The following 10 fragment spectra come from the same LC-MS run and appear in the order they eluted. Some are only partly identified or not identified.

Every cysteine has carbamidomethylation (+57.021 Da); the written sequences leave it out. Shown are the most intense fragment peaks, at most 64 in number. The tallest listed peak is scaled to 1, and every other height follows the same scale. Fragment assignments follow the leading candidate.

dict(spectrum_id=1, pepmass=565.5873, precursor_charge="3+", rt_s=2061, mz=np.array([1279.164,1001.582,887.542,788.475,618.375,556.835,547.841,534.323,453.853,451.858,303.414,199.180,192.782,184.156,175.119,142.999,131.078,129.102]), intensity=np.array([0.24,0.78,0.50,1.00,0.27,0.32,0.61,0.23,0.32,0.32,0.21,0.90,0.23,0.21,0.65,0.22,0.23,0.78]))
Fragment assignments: none
Ranking: unidentified

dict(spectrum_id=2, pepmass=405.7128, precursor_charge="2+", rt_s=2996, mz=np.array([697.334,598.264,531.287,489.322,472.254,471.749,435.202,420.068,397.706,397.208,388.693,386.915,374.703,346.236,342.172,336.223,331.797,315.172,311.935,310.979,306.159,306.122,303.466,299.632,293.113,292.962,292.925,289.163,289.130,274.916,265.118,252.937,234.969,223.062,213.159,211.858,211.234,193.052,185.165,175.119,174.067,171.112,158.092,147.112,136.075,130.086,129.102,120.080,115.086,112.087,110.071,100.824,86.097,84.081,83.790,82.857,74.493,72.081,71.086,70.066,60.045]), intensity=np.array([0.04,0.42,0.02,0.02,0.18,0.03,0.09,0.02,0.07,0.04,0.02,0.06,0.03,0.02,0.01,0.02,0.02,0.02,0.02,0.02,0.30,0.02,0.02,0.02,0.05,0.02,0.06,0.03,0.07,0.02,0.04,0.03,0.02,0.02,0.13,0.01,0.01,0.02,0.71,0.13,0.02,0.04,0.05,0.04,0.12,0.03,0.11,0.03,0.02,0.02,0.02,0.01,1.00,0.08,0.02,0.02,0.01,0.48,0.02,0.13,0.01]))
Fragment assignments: none
Ranking: unidentified

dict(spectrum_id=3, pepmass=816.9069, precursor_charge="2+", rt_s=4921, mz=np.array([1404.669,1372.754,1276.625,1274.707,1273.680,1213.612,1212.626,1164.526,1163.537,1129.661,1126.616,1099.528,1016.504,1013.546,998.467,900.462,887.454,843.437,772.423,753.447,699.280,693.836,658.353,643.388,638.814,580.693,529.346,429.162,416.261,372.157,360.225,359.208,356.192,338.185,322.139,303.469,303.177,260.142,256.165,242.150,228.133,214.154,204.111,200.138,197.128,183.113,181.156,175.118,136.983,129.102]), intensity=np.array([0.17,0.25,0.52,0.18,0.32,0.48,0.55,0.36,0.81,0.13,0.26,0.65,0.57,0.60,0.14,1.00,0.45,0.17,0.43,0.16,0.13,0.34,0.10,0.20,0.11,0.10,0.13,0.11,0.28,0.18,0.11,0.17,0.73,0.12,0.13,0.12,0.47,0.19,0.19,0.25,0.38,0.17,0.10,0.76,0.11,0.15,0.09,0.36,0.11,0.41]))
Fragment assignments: none
Ranking: no peptide assigned
Seems to contain ions of: NLQIM[Oxidation]EDENLIQR [z=2] - 175.118: y(1), 228.133: b(2), 303.177: y(2), 356.192: b(3), 416.261: y(3), 529.346: y(4), 643.388: y(5), 887.454: y(7), 1016.504: y(8), 1163.537: y(9), 1276.625: y(10)

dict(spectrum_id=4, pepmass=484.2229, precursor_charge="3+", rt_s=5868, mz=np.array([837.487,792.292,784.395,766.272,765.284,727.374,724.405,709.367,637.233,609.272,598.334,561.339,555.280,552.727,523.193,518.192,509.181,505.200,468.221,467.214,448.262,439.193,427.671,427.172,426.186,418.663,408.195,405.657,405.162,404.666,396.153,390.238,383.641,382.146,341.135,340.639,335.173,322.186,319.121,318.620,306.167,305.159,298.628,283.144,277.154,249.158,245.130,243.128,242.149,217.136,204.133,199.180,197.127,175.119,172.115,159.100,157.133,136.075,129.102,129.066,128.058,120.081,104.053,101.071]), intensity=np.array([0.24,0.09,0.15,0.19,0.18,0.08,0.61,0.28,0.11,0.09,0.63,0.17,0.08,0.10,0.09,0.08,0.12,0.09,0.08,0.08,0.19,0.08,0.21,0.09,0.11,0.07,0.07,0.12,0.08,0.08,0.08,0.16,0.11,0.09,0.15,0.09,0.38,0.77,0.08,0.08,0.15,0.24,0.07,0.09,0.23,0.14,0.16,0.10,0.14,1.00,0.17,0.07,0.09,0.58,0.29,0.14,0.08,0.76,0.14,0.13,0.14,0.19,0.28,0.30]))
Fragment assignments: none
Ranking: no peptide assigned

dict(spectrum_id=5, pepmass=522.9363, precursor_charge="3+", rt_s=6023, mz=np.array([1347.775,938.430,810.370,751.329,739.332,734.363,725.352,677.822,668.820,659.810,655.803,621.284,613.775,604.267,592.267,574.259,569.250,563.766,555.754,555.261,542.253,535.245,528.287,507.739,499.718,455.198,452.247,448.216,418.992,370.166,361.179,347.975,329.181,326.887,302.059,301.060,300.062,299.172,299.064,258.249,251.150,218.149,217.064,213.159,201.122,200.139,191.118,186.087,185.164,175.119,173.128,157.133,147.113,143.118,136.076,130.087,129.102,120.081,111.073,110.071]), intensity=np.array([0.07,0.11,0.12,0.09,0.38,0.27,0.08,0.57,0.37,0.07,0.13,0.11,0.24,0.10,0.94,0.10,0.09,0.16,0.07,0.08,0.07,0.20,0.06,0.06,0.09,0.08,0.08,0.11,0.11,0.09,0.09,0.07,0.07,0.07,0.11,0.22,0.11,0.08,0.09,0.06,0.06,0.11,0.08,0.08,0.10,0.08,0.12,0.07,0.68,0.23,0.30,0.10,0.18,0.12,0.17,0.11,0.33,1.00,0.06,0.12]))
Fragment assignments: none
Ranking: unidentified

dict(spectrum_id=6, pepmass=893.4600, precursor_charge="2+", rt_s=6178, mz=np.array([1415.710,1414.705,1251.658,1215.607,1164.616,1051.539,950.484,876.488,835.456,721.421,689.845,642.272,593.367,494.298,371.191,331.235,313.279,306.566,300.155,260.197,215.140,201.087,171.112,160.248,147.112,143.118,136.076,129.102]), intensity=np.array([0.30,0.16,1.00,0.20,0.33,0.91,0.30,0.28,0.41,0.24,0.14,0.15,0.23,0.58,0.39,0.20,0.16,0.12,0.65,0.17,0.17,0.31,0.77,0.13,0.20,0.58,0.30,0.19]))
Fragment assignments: none
Ranking: none found

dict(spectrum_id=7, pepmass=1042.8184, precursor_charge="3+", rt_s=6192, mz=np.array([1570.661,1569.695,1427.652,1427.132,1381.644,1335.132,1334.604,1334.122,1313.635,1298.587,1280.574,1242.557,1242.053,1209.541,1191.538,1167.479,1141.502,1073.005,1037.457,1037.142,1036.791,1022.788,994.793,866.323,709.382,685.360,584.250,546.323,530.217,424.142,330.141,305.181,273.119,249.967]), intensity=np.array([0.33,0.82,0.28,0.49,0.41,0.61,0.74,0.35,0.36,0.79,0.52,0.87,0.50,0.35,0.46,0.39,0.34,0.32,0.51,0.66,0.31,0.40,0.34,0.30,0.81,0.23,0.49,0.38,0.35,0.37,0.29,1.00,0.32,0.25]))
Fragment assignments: none
Ranking: no reliable match

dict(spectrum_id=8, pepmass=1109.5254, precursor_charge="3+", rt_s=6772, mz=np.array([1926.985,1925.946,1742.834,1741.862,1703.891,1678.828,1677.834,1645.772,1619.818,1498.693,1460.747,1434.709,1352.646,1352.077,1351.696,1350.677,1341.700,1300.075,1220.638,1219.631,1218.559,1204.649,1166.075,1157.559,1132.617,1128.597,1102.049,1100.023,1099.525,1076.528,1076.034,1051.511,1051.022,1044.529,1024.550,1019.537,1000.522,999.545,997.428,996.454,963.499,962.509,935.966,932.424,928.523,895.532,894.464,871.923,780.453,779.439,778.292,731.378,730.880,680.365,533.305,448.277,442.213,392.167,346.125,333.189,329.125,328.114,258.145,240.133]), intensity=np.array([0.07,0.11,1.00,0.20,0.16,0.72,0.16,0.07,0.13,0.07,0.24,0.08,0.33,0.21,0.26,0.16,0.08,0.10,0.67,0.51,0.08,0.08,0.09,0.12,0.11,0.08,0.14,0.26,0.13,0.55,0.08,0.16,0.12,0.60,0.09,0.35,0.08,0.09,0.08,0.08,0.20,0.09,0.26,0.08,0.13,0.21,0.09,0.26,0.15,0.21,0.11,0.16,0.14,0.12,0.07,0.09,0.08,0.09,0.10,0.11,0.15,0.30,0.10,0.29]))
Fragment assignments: none
Ranking: not identified

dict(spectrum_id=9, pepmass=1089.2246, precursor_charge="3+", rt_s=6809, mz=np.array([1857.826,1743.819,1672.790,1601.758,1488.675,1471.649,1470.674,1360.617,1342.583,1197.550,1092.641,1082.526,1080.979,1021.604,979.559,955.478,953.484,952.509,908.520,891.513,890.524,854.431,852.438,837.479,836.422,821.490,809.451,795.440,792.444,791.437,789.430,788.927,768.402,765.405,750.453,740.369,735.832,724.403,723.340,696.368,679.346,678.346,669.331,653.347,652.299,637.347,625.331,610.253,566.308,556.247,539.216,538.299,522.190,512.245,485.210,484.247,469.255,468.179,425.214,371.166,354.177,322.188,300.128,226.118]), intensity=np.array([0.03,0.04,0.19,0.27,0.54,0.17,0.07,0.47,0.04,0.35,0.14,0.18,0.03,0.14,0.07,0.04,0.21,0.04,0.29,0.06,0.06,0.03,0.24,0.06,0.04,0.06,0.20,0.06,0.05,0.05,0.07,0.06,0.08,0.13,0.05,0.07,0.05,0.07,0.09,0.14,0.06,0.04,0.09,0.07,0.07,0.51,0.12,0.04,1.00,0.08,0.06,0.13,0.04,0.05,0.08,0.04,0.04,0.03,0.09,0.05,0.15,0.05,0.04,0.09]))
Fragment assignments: none
Ranking: no confident match

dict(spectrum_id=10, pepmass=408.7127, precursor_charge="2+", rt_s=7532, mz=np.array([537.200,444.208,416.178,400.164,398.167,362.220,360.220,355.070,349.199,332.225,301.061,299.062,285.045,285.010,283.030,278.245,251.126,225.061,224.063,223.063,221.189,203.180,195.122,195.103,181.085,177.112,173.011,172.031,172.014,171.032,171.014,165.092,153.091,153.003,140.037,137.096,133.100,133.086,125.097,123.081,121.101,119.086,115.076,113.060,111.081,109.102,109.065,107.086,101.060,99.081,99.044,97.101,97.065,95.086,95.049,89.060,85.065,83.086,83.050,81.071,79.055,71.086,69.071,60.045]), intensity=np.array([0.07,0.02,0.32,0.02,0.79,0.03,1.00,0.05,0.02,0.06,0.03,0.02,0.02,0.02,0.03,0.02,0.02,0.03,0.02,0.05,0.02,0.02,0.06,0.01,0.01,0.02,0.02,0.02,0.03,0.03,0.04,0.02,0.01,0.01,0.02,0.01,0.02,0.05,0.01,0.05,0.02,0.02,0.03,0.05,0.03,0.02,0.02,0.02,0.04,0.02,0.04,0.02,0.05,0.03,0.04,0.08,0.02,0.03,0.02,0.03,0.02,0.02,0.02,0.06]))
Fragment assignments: none
Ranking: unassigned

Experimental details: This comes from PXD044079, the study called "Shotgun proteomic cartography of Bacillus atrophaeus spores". The sample material stems from Bacillus atrophaeus ATCC 9372. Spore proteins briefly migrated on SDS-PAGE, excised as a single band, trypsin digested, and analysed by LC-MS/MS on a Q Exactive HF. Sample details: strain: ATCC 9372; material: spores; extract: SDS-PAGE single band, trypsin digest. Cleavage enzyme: trypsin. Instrument: Q Exactive HF.